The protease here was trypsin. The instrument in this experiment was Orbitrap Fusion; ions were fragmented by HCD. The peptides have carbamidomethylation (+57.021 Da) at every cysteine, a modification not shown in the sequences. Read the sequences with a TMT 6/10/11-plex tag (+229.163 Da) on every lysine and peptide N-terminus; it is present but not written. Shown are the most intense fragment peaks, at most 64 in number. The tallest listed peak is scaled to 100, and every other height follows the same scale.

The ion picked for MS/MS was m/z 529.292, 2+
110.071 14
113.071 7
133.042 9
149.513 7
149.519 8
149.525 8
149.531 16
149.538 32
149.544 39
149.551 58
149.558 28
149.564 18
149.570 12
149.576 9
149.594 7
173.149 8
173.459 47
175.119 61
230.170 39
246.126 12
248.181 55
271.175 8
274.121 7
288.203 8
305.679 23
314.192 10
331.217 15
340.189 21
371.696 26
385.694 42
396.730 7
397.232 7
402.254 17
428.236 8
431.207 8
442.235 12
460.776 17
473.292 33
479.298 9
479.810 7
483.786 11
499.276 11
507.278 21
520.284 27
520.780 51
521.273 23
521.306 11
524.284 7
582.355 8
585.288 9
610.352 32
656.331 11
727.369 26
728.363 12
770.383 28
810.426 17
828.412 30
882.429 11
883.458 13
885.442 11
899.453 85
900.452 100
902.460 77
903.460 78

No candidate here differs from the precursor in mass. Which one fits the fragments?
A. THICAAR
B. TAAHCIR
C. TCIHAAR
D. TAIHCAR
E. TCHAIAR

Option B. Looking at matched b and y ions, we get 5 for A, 14 for B, 5 for C, 7 for D and 5 for E.

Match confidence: 0.98
Fragment matches:
Imm-H: 110.07
Imm-C(cam): 133.04
y1: 175.12
whole tag: 230.17
y2-NH3: 271.18
y2: 288.20
b4²⁺: 305.68
b1: 331.22
b5²⁺: 385.69
b2: 402.25
y3-NH3: 431.21
b6²⁺: 442.24
b3: 473.29
prec-H2O²⁺: 520.28
prec-NH3²⁺: 520.78
a4: 582.36
y4: 585.29
b4: 610.35
y5: 656.33
y6: 727.37
b5: 770.38
b6: 883.46